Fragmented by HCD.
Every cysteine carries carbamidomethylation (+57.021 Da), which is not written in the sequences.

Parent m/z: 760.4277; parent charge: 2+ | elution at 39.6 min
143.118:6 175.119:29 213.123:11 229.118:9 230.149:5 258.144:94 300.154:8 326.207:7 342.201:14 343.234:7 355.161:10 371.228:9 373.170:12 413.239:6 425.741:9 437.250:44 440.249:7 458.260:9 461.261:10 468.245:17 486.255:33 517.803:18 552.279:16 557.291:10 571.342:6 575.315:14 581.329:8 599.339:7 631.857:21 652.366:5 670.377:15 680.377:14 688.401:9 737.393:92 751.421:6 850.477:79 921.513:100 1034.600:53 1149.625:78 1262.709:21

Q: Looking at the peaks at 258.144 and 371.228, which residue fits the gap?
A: A residue mass of 113.084, that of leucine or isoleucine (L/I), matches the observed gap of 113.084.

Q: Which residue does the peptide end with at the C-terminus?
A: Residue: arginine (R).

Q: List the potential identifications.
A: SGLLDLALGKDYVR
Confidence in the match: 99%

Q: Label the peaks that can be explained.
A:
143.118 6 n/a
175.119 29 y1
213.123 11 n/a
229.118 9 internal-LD
230.149 5 a3
258.144 94 b3
300.154 8 internal-DLA
326.207 7 n/a
342.201 14 internal-LLD
343.234 7 a4
355.161 10 n/a
371.228 9 b4
373.170 12 n/a
413.239 6 internal-LDLA
425.741 9 y7^2+
437.250 44 y3
440.249 7 n/a
458.260 9 a5
461.261 10 y8^2+
468.245 17 b5-H2O
486.255 33 b5
517.803 18 y9^2+
552.279 16 y4
557.291 10 n/a
571.342 6 a6
575.315 14 y10^2+
581.329 8 b6-H2O
599.339 7 b6
631.857 21 y11^2+
652.366 5 b7-H2O
670.377 15 b7
680.377 14 y5
688.401 9 y12^2+
737.393 92 y6
751.421 6 precursor-H2O^2+
850.477 79 y7
921.513 100 y8
1034.600 53 y9
1149.625 78 y10
1262.709 21 y11

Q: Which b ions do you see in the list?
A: b3, b4, b5, b6 and b7.

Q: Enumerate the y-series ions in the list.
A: y1, y3, y4, y5, y6, y7, y8, y9, y10, y11 and y12.

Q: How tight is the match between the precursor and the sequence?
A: Calculated m/z 760.4276 implies an error of +0.2 ppm.

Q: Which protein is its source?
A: Alpha-amylase 1A (AMY1A, P0DUB6), residues 178 to 191; number of other genes with the same peptide: 2.